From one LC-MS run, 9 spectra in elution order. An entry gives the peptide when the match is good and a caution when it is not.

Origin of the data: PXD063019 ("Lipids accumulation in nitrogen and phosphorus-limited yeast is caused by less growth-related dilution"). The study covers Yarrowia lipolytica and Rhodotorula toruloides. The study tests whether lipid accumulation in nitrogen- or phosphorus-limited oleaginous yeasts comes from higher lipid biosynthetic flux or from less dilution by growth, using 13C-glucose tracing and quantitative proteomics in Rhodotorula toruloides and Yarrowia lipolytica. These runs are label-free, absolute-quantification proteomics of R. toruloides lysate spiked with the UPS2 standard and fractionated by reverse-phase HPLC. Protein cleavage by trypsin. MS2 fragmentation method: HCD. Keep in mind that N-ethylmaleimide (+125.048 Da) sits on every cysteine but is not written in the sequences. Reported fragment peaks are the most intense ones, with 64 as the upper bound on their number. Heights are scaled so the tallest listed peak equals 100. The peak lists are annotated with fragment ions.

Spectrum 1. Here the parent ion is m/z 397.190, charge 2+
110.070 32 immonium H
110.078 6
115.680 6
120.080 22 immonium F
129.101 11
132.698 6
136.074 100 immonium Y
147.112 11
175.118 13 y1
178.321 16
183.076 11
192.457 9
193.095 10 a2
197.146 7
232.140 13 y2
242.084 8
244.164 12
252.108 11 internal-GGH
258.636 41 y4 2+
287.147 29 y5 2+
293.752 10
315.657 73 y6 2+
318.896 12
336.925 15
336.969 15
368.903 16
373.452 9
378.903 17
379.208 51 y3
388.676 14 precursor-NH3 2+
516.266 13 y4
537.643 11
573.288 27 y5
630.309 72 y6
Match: YGGHFGR
Posterior probability: 0.99

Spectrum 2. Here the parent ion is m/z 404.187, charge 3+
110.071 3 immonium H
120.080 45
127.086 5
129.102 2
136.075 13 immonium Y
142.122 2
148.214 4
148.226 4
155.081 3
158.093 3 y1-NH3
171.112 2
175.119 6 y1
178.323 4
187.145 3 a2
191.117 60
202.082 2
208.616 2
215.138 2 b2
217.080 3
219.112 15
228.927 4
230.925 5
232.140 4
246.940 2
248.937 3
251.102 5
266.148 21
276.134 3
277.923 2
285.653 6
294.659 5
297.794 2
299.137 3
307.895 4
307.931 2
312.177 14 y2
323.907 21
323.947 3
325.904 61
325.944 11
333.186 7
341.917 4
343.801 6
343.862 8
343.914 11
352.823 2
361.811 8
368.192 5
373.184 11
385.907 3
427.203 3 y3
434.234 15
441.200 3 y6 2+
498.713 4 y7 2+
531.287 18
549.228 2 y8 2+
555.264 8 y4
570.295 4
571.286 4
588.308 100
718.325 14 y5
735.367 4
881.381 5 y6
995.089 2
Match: LTDYYQN[+0.9840]HR
Posterior probability: 0.85

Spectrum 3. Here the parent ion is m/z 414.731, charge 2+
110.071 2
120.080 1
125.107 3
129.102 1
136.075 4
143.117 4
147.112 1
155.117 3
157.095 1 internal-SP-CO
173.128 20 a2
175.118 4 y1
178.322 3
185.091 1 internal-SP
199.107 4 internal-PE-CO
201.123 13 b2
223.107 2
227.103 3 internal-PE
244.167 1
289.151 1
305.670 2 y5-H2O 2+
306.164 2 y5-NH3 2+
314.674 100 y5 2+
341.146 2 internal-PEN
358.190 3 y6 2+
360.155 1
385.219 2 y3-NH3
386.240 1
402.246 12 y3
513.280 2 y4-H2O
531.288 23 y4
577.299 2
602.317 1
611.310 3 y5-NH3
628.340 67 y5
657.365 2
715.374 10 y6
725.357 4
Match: LSPENLR
Posterior probability: 0.98

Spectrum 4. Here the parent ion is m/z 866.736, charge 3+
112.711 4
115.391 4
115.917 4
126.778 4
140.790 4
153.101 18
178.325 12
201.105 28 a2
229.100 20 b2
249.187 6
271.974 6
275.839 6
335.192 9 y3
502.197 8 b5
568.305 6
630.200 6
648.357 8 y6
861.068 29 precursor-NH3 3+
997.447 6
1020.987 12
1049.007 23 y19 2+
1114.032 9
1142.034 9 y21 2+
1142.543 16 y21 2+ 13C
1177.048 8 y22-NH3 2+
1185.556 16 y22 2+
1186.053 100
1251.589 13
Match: PMSGEGPTQVTTTNRDYDLAETSK
Posterior probability: 0.60

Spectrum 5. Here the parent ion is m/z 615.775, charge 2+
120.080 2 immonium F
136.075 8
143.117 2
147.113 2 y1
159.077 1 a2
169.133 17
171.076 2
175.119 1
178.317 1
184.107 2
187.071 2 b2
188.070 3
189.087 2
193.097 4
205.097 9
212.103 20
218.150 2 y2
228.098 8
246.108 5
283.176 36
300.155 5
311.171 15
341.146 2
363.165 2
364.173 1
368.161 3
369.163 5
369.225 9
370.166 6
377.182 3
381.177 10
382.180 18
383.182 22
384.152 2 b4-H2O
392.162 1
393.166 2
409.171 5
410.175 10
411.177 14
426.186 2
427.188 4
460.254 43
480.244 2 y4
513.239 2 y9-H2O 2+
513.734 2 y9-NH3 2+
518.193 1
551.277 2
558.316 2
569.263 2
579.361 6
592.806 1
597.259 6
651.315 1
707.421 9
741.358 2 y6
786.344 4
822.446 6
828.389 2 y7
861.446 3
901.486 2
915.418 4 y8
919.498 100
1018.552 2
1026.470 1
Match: ADQSSNFFDAK as its M+1 isotope
Posterior probability: 0.90

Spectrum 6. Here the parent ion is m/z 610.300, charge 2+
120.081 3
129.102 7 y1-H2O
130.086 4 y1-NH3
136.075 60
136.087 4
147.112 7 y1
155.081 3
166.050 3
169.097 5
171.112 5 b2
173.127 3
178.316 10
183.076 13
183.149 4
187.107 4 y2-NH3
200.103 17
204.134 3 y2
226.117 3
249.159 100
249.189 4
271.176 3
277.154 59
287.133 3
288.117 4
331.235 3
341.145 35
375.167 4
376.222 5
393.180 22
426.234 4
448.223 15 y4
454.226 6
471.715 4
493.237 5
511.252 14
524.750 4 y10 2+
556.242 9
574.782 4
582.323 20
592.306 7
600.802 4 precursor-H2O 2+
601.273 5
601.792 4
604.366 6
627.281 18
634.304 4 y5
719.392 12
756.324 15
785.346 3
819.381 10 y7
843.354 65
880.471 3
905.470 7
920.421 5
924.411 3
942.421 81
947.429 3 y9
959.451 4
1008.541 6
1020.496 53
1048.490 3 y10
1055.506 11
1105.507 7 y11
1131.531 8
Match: IGTGAGQWPM[+15.9949]GK as its M+1 isotope
Posterior probability: 0.85

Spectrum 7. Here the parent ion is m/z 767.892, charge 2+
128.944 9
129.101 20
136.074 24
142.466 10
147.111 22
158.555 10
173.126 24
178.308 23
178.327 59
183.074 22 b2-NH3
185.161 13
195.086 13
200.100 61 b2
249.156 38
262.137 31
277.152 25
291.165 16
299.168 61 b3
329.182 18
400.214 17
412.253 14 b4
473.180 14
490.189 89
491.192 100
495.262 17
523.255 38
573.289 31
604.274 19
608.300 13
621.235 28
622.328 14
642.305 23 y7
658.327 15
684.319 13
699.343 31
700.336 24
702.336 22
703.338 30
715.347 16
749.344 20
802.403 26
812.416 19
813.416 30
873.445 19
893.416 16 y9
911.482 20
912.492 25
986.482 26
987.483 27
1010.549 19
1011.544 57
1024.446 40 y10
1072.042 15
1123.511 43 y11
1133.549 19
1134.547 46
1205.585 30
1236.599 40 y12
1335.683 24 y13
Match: AQVIVMNHPGQIGNG
Posterior probability: 0.90

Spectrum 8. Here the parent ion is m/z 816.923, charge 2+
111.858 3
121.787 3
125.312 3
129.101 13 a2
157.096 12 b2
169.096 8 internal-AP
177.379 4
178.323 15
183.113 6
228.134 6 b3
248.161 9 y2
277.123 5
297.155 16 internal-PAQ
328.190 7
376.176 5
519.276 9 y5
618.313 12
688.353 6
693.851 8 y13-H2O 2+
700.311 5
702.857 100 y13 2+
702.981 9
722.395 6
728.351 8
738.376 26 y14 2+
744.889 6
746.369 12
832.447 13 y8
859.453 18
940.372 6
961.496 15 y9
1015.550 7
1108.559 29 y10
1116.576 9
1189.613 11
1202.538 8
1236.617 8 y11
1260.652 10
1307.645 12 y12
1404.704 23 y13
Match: GVAPAQFEAELAAETK as its M+1 isotope
Posterior probability: 0.90

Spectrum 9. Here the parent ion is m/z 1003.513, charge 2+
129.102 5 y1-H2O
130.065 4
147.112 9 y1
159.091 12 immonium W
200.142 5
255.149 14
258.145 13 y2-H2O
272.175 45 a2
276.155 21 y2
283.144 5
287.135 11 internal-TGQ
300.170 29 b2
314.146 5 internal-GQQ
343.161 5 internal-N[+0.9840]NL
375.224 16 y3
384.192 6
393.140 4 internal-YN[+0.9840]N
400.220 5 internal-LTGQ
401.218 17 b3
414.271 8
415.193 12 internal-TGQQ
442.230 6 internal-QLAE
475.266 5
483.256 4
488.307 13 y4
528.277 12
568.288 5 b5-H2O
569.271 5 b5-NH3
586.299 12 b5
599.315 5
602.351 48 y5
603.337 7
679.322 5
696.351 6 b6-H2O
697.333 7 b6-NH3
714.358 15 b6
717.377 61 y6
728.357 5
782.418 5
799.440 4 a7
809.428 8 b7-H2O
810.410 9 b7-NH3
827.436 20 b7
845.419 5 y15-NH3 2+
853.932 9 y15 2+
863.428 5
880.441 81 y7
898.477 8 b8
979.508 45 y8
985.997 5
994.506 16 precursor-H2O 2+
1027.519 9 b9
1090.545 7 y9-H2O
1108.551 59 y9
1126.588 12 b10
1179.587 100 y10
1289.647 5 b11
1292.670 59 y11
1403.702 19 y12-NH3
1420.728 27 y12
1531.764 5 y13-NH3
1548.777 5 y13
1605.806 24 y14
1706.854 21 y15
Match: WLTGQQLAEVYN[+0.9840]NLVEK
Posterior probability: 0.90
Runners-up: WLTGQQLAEVYNN[+0.9840]LVEK (confidence 0.05)
The peaks do not settle the modification site.